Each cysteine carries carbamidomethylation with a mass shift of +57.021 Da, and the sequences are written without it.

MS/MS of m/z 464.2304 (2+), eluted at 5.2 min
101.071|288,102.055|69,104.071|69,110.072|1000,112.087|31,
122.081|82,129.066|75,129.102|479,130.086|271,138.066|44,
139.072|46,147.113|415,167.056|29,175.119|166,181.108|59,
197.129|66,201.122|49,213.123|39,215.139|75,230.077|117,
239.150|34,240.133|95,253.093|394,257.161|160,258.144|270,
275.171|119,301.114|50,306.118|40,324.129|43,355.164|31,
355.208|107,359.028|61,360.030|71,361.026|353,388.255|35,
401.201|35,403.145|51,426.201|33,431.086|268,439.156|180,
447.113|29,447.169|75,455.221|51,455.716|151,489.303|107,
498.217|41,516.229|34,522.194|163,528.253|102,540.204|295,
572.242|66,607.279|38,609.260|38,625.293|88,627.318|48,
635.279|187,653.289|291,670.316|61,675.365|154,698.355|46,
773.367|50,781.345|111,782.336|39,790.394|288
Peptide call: HDADTLQK
How sure: 99%
Mods: none | Elemental formula: C38H62N12O15 | Theoretical neutral mass: 926.4458 Da | Precursor mass error: +0.5 ppm | Intensity explained: 69% | Observed mass: 926.446 Da | Stretches of unproven order: none
Peak labels:
imm Q 101.071
imm H 110.072
y1-H2O 129.102
y1-NH3 130.086
y1 147.113
internal TL-H2O 197.129
internal TL 215.139
b2 253.093
y2-H2O 257.161
y2-NH3 258.144
y2 275.171
b3-H2O 306.118
b3 324.129
y3 388.255
internal ADTL 401.201
internal DADT 403.145
b4 439.156
parent-H2O++ 455.221
parent-NH3++ 455.716
y4 489.303
b5-H2O 522.194
b5 540.204
a6 625.293
b6-H2O 635.279
b6 653.289
y6 675.365
y7-NH3 773.367
b7 781.345
y7 790.394
Further peaks fit a co-eluting peptide: DNAVSEHR, 2+, precursor 464.22. Ions: y1 175.119, b2 230.077, b3 301.114, y4 528.253, y5 627.318, y6 698.355

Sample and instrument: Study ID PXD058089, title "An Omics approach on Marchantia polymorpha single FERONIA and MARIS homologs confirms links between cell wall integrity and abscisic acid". Sample from Marchantia polymorpha. Recorded for this sample: run type: fraction series; material: thallus with rhizoids; pooled conditions: Tak-1, Tak-2, Mpfer-1, Mpmri-1; extract: strong cation exchange fractionation; fraction: SCX fraction 6. Enzyme: trypsin. Acquisition details: instrument Q Exactive Plus, fragmentation HCD.